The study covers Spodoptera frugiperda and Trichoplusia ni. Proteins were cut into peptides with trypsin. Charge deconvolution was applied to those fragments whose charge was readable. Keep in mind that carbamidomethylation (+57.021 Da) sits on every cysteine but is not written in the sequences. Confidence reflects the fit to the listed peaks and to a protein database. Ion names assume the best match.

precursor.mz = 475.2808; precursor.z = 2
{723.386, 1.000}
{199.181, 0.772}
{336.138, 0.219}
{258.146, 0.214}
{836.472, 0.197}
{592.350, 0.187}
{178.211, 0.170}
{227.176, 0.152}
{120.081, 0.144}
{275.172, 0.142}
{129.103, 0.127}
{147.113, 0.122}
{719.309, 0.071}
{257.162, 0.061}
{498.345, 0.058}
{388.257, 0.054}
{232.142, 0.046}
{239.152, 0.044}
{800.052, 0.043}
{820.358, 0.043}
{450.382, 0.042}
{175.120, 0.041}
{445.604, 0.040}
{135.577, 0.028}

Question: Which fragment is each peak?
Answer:
mz,ion
147.113,y(1) +K
275.172,y(2) +Q
388.257,y(3) +I
592.350,y(5) +GF
723.386,y(6) +M
836.472,y(7) +I
227.176,b(2) +LI
129.103,y(1)-H2O
257.162,y(2)-H2O
258.146,y(2)-NH3
199.181,a(2)
336.138,internal MGF
120.081,imm(F)

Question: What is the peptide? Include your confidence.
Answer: LIMGFIQK
Chance of being right: 99%
Competing matches: n/a